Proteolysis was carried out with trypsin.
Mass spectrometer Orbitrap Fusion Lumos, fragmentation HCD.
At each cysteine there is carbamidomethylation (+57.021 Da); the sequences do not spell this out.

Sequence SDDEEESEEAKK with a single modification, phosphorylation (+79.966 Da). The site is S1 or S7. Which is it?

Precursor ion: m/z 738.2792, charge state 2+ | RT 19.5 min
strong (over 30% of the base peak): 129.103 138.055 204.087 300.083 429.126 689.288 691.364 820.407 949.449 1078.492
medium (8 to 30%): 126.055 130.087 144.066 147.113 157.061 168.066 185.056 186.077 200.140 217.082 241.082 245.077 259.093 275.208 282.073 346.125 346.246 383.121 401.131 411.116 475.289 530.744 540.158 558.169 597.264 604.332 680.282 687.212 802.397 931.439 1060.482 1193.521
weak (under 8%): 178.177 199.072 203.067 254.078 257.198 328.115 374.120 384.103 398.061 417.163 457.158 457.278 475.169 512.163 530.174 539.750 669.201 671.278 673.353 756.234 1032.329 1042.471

So it is S1: S[+79.9663]DDEEESEEAKK. Evidence: y6 at 691.364, y7 at 820.407 and y8 at 949.449. Fits S1. Does not fit S7.

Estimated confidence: almost certain, 99%
Fragment assignments: 147.113 [y1 +K], 275.208 [y2 +K], 346.246 [y3 +A], 475.289 [y4 +E], 604.332 [y5 +E], 691.364 [y6 +S], 820.407 [y7 +E], 949.449 [y8 +E], 1078.492 [y9 +E], 539.750 [y9++], 1193.521 [y10 +D], 597.264 [y10++], 398.061 [b3 +S[+79.9663]DD], 129.103 [y1-H2O], 130.087 [y1-NH3], 257.198 [y2-H2O], 457.278 [y4-H2O], 673.353 [y6-H2O], 802.397 [y7-H2O], 931.439 [y8-H2O], 1060.482 [y9-H2O], 530.744 [y9-H2O++], 185.056 [b2-H3PO4], 300.083 [b3-H3PO4], 429.126 [b4-H3PO4], 558.169 [b5-H3PO4], 687.212 [b6-H3PO4], 1032.329 [b9-H3PO4], 689.288 [prec-H3PO4++], 199.072 [internal ES-H2O], 200.140 [internal AK], 217.082 [internal ES], 241.082 [internal EE-H2O], 245.077 [internal DE], 259.093 [internal EE], 328.115 [internal EES-H2O], 346.125 [internal EES], 374.120 [internal DEE], 417.163 [internal SEEA], 475.169 [internal EEES]